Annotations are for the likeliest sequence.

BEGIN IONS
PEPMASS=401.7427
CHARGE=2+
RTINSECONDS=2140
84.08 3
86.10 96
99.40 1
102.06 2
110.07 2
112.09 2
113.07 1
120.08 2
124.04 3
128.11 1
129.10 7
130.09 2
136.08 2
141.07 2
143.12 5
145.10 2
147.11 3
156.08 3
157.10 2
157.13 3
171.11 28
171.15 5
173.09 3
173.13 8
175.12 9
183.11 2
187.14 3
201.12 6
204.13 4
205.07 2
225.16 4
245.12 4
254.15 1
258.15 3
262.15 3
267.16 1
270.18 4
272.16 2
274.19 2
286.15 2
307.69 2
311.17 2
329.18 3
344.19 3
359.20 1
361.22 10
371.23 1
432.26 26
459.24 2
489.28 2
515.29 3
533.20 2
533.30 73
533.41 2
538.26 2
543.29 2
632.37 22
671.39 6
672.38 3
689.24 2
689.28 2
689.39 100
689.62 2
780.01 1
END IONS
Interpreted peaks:
L/I immonium	86.10
R-NH3 immonium	112.09
internal-GV-CO	129.10
a2	143.12
internal-TA-CO	145.10
internal-GV	157.10
b2	171.11
internal-TA	173.09
internal-VT-CO	173.13
y1	175.12
internal-VT-H2O	183.11
internal-VT	201.12
y2-NH3	245.12
internal-VTA-H2O	254.15
internal-GVT	258.15
y2	262.15
y5^2+	267.16
b3	270.18
internal-VTA	272.16
y6-H2O^2+	307.69
internal-GVTA	329.18
y3-NH3	344.19
y3	361.22
b4	371.23
y4	432.26
y5-H2O	515.29
y5	533.30
y6	632.37
y7-H2O	671.39
y7	689.39
Best candidate: IGVTAVSR
Confidence: high, 99%
Lower-ranked matches: none found
Mods: none | Molecular formula: C34H63N11O11 | Theoretical neutral mass: 801.4709 Da | Bonds covered: 7 of 7 | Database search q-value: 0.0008 | Protein match: carbonyl reductase (NADPH) (RvY_08708-1, A0A1D1V6T3) | Position in protein: 212-219 | Precursor neutral mass: 801.471 Da | Order not shown by the fragments: none

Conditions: Species in the dataset: Ramazzottius varieornatus and Hypsibius exemplaris. Sample conditions: material: storage cells; treatment: starved 48 h. Digestion: trypsin. Instrument = Orbitrap Exploris 480; fragmentation = HCD.